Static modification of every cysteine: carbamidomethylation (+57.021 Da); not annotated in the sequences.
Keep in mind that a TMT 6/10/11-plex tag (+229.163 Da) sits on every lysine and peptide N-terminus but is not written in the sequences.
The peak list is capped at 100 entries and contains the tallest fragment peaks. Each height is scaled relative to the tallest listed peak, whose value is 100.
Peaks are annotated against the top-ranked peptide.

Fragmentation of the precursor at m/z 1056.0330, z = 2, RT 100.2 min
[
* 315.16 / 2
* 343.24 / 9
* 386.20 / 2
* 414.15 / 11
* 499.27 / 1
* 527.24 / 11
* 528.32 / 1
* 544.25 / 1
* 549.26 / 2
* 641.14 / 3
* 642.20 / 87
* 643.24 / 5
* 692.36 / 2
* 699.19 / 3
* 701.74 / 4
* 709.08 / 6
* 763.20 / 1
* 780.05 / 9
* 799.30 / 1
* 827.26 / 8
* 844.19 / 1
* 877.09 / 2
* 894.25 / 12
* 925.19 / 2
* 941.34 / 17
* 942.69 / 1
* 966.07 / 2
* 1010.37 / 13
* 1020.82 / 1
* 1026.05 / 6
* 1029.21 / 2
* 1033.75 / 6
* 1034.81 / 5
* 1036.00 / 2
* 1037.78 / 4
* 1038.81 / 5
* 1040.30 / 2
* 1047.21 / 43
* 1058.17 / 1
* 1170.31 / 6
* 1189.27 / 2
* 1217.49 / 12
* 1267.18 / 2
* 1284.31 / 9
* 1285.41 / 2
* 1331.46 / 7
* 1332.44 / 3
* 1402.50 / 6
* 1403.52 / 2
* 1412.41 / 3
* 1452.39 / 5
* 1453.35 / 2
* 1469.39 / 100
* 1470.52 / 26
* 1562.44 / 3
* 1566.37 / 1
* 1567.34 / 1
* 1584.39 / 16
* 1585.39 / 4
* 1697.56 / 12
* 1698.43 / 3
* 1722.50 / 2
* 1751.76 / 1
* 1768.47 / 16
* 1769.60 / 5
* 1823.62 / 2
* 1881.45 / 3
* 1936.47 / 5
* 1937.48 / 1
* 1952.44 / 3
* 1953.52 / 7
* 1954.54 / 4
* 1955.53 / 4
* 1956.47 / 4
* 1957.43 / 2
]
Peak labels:
549.26,y4
709.08,y5
780.05,y6
894.25,y7
1170.31,y9
1284.31,y10
1412.41,y11
1469.39,y12
1584.39,y13
1697.56,y14
1768.47,y15
343.24,b1
414.15,b2
527.24,b3
642.20,b4
699.19,b5
827.26,b6
941.34,b7
1217.49,b9
1331.46,b10
1402.50,b11
1562.44,b12
1722.50,b13
1823.62,b14
877.09,y7-NH3
1452.39,y12-NH3
315.16,a1
386.20,a2
1047.21,precursor-H2O^2
528.32,b3 M+1
643.24,b4 M+1
1285.41,y10 M+1
1332.44,b10 M+1
1403.52,b11 M+1
1453.35,y12-NH3 M+1
1470.52,y12 M+1
1585.39,y13 M+1
1698.43,y14 M+1
1769.60,y15 M+1
Candidates, best first:
#1 LALDGQNIYNACCTLR, very high
Formula: C86[13C]4H148N25[15N]O28S2
Theoretical neutral mass: 2110.0502 Da
Mass error: +0.6 ppm
Matched intensity: 82%
Cleavages seen: 13 of 15
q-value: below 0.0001
Species: Mus musculus
Neutral mass: 2110.051 Da
Residues whose order the peaks leave open: I8-Y9, L15-R16

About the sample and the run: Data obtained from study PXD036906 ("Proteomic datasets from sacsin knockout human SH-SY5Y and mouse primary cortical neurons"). Origin (species): Mus musculus. The enzyme used for digestion was trypsin. Peptides were fragmented with CID. MS2 resolution: low (0.5 m/z tolerance).